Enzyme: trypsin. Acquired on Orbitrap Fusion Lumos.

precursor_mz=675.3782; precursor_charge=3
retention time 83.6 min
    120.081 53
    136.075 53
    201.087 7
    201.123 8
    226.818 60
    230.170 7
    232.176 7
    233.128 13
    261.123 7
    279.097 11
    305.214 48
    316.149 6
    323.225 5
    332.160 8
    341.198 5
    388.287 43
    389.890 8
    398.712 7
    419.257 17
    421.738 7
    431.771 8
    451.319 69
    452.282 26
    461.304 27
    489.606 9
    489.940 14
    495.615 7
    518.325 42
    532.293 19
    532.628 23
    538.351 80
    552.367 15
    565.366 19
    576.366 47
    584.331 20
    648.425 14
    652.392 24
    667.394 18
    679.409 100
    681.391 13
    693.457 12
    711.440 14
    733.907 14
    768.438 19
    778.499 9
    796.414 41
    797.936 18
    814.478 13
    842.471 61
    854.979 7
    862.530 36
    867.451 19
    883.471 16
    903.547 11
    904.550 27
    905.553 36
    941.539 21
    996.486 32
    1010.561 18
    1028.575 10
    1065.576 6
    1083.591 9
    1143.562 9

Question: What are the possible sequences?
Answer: [TMTpro]-FLNYVSLDTQ[Deamidated]SK[TMTpro]
Confidence: high
Alternative assignments: none found

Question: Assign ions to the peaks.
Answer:
* 451.32 = y_1
* 538.35 = y_2
* 667.39 = y_3
* 768.44 = y_4
* 883.47 = y_5
* 1083.59 = y_7
* 452.28 = b_1
* 565.37 = b_2
* 679.41 = b_3
* 842.47 = b_4
* 941.54 = b_5
* 1028.58 = b_6
* 1065.58 = y_7-H2O
* 1010.56 = b_6-H2O
* 814.48 = a_4
* 201.12 = SL internal
* 316.15 = SLD internal
* 120.08 = F immonium
* 136.08 = Y immonium
* 305.21 = whole tag

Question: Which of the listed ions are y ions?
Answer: y1, y2, y3, y4, y5 and y7.

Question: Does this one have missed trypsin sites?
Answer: No missed cleavages.